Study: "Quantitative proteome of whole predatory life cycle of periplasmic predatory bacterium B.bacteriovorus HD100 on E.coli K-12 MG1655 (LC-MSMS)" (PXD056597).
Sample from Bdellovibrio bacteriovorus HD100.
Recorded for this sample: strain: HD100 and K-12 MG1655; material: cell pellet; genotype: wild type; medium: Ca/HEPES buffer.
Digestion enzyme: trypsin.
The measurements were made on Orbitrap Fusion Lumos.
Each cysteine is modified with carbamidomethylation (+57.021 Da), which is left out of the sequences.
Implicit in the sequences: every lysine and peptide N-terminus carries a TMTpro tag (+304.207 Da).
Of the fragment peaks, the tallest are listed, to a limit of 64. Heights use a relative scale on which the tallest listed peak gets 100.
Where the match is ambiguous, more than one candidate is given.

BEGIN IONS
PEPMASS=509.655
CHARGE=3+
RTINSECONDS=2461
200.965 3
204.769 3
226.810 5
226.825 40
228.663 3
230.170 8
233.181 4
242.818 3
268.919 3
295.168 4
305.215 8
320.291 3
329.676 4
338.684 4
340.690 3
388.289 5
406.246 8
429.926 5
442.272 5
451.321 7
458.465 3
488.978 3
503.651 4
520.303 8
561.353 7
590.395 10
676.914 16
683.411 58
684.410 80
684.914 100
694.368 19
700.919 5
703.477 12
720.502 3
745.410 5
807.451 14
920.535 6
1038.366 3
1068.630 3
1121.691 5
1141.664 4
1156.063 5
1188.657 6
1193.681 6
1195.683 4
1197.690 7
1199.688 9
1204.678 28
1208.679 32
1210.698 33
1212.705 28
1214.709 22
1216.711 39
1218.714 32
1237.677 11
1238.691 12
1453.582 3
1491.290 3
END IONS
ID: TNSSIIKR
Chance of being right: 90%
Mods: only the fixed ones
Formula: C54[13C]14H121N15[15N]4O19
Calculated monoisotopic mass: 1525.9437 Da
Cleavages seen: 5 of 7
Protein match: Large ribosomal subunit protein uL2 (rplB, Q6MJ17)
Residues: 263-270
Order taken from the database: K7-R8
Assigned peaks: 305.215 = tag ion, 503.651 = precursor-H2O 3+, 520.303 = b2, 561.353 = y7 2+, 590.395 = y2-NH3, 694.368 = b4, 703.477 = y3-NH3, 720.502 = y3, 807.451 = b5, 920.535 = b6, 1121.691 = y7